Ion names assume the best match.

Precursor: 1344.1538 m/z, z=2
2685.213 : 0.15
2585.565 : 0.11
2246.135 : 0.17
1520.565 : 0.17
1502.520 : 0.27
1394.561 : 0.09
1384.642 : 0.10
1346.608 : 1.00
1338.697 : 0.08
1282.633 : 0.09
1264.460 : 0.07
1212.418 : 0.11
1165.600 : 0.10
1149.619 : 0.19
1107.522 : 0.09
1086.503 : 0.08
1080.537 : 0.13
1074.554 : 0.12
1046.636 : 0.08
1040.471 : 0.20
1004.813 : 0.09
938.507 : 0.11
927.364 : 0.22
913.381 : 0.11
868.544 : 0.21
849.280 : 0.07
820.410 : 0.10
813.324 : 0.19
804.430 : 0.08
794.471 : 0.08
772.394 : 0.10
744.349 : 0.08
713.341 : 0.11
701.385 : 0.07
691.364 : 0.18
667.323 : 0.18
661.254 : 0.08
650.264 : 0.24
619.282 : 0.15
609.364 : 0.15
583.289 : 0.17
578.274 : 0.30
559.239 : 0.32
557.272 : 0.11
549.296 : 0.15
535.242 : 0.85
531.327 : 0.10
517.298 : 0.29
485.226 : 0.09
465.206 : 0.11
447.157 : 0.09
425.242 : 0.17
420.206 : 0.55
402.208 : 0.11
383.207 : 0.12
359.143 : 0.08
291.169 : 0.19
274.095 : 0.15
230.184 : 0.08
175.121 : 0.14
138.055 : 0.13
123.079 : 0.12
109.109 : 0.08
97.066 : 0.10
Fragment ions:
291.169,y3
420.206,y4
535.242,y5
650.264,y6
813.324,y7
927.364,y8
1040.471,y9
465.206,b4
691.364,b6
1165.600,b10
667.323,b12-NH3^2
Leading candidate: ILC[Trioxidation]SIILSHHQGPSIINYDDESGK
P(correct): 35%
Alternative assignments: none of these, probability 65%
Measured neutral mass: 2686.293 Da

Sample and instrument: The origin of the sample is Homo sapiens. Sample details: strain: HEK293; material: cells; genotype: overexpression of FLAG-ANKRD55 isoform 001; extract: total protein extract, FLAG immunoprecipitate; method: nanoLC-MS/MS, LTQ Orbitrap XL, DDA CID. The digest was prepared with trypsin. Fragmentation method: CID.